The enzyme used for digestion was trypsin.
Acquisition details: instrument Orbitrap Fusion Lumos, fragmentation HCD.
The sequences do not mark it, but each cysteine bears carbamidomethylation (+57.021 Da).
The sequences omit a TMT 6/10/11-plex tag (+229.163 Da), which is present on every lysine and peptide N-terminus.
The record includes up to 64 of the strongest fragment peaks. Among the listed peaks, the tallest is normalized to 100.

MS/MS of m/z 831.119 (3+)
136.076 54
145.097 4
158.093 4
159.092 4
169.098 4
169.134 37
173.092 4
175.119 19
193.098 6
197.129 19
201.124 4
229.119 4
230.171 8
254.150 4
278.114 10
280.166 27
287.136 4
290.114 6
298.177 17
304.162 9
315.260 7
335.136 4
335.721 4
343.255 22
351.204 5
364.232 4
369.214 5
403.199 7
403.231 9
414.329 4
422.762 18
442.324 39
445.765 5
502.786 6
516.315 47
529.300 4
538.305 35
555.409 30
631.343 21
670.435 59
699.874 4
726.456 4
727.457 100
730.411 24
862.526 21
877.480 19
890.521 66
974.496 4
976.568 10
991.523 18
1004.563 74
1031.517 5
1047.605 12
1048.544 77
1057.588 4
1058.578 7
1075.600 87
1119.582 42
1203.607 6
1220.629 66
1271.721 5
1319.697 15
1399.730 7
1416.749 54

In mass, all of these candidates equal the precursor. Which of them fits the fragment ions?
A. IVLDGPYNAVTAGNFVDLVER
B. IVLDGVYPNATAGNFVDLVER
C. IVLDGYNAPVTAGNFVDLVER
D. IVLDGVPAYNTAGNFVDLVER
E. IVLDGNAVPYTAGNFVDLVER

The peptide is IVLDGYNAPVTAGNFVDLVER (C).

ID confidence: 0.99
Fragment ions: 175.119 y1; 304.162 y2; 403.231 y3; 516.315 y4; 631.343 y5; 730.411 y6; 877.480 y7; 991.523 y8; 1048.544 y9; 1119.582 y10; 1220.629 y11; 1319.697 y12; 1416.749 y13; 343.255 b1; 442.324 b2; 555.409 b3; 670.435 b4; 727.457 b5; 890.521 b6; 1004.563 b7; 1075.600 b8; 1271.721 b10; 158.093 y1-NH3; 287.136 y2-NH3; 974.496 y8-NH3; 1031.517 y9-NH3; 1203.607 y11-NH3; 1399.730 y13-NH3; 699.874 y13-H2O^2+; 1057.588 b8-H2O; 1058.578 b8-NH3; 315.260 a1; 414.329 a2; 862.526 a6; 976.568 a7; 1047.605 a8; 145.097 internal TA-CO; 169.098 internal AP; 169.134 internal PV-CO; 173.092 internal TA; 197.129 internal PV; 201.124 internal VT; 229.119 internal LD; 278.114 internal YN; 280.166 internal PVT-H2O; 298.177 internal PVT; 335.136 internal GYN; 369.214 internal APVT; 136.076 Imm-Y; 230.171 cleaved tag